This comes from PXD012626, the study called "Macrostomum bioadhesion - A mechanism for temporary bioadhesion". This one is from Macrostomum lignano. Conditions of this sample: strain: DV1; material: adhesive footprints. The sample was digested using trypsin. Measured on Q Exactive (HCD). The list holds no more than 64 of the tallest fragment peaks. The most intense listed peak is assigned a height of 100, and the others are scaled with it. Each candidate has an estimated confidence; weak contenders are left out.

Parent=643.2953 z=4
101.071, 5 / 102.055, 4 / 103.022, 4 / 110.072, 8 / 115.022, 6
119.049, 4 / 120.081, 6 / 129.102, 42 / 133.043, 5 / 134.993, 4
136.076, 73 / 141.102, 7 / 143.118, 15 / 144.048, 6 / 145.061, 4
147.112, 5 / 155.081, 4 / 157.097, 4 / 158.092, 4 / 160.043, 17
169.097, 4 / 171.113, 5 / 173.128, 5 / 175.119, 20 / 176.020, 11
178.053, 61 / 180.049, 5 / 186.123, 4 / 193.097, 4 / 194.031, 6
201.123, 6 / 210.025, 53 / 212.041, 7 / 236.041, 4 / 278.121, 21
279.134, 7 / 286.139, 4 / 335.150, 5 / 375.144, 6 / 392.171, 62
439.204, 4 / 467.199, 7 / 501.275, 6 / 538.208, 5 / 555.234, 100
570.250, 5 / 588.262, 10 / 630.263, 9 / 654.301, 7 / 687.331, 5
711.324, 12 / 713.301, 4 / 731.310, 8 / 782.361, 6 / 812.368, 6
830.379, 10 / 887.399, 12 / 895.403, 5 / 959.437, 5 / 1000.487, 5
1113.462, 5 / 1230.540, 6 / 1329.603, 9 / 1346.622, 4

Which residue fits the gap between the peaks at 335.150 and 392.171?
Here the gap is 57.021, a match for glycine (G) with its residue mass of 57.021.

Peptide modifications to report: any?
Yes. Mods: carbamidomethylation on C23.

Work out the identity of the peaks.
175.119: y1 +R, 335.150: y2 +C[Carbamidomethyl], 392.171: y3 +G, 555.234: y4 +Y, 278.121: y4^2, 654.301: y5 +V, 711.324: y6 +G, 782.361: y7 +A, 1113.462: y10 +ESD, 145.061: b2 +GS, 467.199: b5 +ANH, 630.263: b6 +Y, 731.310: b7 +T, 830.379: b8 +V, 887.399: b9 +G, 1000.487: b10 +I, 1230.540: b12 +DD, 1329.603: b13 +V, 158.092: y1-17, 375.144: y3-17, 538.208: y4-17, 713.301: b7-18, 812.368: b8-18, 439.204: a5, 129.102: VG-28 internal, 143.118: GI-28 internal, 157.097: VG internal, 171.113: GI internal, 173.128: TV-28 internal, 201.123: TV internal, 286.139: GID internal, 102.055: imm E, 110.072: imm H, 133.043: imm C(cam), 136.076: imm Y

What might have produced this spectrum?
GSANHYTVGIDDVKESDAGVYGC[Carbamidomethyl]R
Confidence in the match: secure

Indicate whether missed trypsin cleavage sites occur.
Cleavage did not occur after K14; the total is 1.

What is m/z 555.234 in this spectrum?
The ion y4 accounts for m/z 555.234: the last 4 residues (YGCR), charge 1+.